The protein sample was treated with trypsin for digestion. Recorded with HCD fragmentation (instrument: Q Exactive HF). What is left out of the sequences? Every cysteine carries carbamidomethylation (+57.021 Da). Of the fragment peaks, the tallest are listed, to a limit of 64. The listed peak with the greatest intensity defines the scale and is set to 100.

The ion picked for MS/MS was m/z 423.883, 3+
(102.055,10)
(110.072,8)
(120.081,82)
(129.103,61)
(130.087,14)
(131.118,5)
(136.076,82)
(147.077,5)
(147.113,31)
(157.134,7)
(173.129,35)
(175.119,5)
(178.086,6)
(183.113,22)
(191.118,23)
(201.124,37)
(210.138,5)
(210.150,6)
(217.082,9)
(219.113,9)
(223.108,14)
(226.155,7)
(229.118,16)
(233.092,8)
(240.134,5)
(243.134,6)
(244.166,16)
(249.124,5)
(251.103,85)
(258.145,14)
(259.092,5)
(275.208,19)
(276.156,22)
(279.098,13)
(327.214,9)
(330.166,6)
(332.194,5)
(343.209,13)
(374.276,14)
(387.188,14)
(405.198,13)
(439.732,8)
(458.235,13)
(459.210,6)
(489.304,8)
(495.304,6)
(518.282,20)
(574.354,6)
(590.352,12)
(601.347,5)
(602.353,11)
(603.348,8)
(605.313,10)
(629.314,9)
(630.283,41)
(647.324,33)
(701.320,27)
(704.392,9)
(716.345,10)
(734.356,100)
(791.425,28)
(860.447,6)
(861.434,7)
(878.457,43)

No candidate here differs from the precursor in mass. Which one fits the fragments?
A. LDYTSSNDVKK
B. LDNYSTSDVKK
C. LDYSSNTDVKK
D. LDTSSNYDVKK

C - LDYSSNTDVKK. b and y ions matched: 8 for A, 5 for B, 10 for C and 6 for D.

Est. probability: 0.99
Ion assignments: y1 +K at 147.113 | y2 +K at 275.208 | y3 +V at 374.276 | y4 +D at 489.304 | y5 +T at 590.352 | y6 +N at 704.392 | y7 +S at 791.425 | y8 +S at 878.457 | y8^2 at 439.732 | b2 +LD at 229.118 | y1-H2O at 129.103 | y1-NH3 at 130.087 | y8-H2O at 860.447 | y8-NH3 at 861.434 | a2 at 201.124 | imm Y at 136.076